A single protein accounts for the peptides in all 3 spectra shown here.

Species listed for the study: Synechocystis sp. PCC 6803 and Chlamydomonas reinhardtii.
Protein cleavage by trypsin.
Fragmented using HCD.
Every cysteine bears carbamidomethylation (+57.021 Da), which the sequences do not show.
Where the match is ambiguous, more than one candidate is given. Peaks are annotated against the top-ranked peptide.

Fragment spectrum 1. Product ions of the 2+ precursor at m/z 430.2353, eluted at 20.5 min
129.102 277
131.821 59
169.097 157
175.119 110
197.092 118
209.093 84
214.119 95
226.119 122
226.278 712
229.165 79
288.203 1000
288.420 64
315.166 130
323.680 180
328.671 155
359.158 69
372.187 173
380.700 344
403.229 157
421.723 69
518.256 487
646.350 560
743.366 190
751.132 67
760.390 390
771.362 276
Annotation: 175.12 y1 | 288.20 y2 | 403.23 y3 | 518.26 y4 | 646.35 y5 | 323.68 y5^2 | 760.39 y6 | 380.70 y6^2 | 214.12 b2 | 315.17 y5-NH3^2 | 743.37 y6-NH3 | 372.19 y6-NH3^2 | 197.09 b2-NH3 | 421.72 parent-NH3^2 | 359.16 int(KDD)
Plausible peptides:
  VNKDDLR	0.99

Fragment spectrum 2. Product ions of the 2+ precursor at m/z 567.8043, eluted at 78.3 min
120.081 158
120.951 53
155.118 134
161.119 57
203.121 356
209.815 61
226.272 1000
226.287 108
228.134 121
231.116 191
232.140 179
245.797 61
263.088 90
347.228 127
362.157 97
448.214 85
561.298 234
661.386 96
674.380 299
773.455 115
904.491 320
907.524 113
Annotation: 232.14 y2 | 448.21 y4 | 561.30 y5 | 674.38 y6 | 773.46 y7 | 904.49 y8 | 231.12 b2 | 362.16 b3 | 203.12 a2 | 263.09 int(MM)
Plausible peptides:
  VMMVLITDGR	0.99

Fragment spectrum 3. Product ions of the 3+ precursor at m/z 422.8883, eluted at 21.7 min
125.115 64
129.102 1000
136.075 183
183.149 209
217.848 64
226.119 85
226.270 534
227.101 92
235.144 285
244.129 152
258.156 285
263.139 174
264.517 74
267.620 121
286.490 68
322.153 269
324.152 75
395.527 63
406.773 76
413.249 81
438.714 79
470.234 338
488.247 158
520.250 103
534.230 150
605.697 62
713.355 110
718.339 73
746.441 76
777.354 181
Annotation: 322.15 y2 | 534.23 y4 | 267.62 y4^2 | 777.35 y6 | 438.71 y7^2 | 520.25 y8^2 | 258.16 y2-CH4SO | 470.23 y4-CH4SO | 713.36 y6-CH4SO | 488.25 y8-CH4SO^2 | 136.08 Imm-Y
Plausible peptides:
  KVYVDKPDM(ox)R	0.99

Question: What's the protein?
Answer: Mg-protoporphyrin IX chelatase (CHLRE_05g242000v5, A8I531, Chlamydomonas reinhardtii).

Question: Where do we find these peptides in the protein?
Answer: VNKDDLR (381-387), KVYVDKPDMR (543-552), VMMVLITDGR (661-670).

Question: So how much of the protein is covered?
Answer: Sequence coverage: 27/767 residues, 4%.